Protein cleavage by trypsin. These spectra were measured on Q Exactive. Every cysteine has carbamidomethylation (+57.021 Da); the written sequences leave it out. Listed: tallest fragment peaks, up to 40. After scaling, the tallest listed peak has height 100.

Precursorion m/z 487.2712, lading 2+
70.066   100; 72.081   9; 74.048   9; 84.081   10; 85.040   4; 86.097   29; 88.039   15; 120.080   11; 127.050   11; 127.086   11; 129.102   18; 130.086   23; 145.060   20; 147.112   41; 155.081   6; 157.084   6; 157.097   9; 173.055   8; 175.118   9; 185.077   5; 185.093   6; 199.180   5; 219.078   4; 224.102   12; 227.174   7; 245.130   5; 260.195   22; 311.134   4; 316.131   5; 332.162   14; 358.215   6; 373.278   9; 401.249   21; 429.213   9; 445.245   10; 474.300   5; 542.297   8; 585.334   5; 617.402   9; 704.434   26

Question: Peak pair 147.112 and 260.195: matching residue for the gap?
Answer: It works out to 113.083, which fits leucine or isoleucine (L/I) (residue mass 113.084).

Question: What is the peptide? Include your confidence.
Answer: {"DGPSMLLIK": "firm"}

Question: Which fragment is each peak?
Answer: imm. P 70.066; imm. K-NH3 84.081; imm. L/I 86.097; a1 88.039; internal GP-CO 127.086; y1-H2O 129.102; y1-NH3 130.086; a2 145.060; y1 147.112; internal GP 155.081; internal PS-CO 157.097; b2 173.055; internal PS 185.093; internal LL-CO 199.180; internal SM 219.078; internal LL 227.174; internal ML 245.130; y2 260.195; internal PSM 316.131; internal SML 332.162; internal MLL 358.215; y3 373.278; y7^2 401.249; internal PSML 429.213; internal SMLL 445.245; internal PSMLL 542.297; y5 617.402; y6 704.434

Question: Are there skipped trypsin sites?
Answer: No, none.

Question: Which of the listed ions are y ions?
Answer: y1, y2, y3, y5, y6 and y7.

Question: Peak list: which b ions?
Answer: b2.